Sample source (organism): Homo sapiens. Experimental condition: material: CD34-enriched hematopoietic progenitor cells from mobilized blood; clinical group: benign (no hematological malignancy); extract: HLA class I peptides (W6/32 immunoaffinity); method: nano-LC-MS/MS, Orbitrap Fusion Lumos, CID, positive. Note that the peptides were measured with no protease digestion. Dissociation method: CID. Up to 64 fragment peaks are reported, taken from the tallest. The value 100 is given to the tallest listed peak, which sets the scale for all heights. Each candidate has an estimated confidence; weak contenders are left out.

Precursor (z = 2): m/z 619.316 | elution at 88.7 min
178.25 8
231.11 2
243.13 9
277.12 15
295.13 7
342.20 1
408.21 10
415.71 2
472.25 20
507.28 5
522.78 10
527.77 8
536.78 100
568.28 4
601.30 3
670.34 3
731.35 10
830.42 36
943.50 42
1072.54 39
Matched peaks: {"295.13": "y2+ +EF", "408.21": "y3+ +L", "507.28": "y4+ +V", "670.34": "y5+ +Y", "568.28": "b4+", "731.35": "b5+ +Y", "830.42": "b6+ +V", "415.71": "b6++", "943.50": "b7+ +L", "472.25": "b7++", "1072.54": "b8+ +E", "536.78": "b8++", "277.12": "y2-H2O+", "527.77": "b8-H2O++", "243.13": "internal-LE", "342.20": "internal-VLE"}
Sequence: RYTFYVLEF 0.99
Modified residues: none | Chemical formula: C62H84N12O15 | Theoretical neutral mass: 1236.6179 Da | Matched intensity: 93% | Bonds covered: 5 of 8 | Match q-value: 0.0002 | From protein: GPI-anchor transamidase (PIGK, Q92643) | Organism: Homo sapiens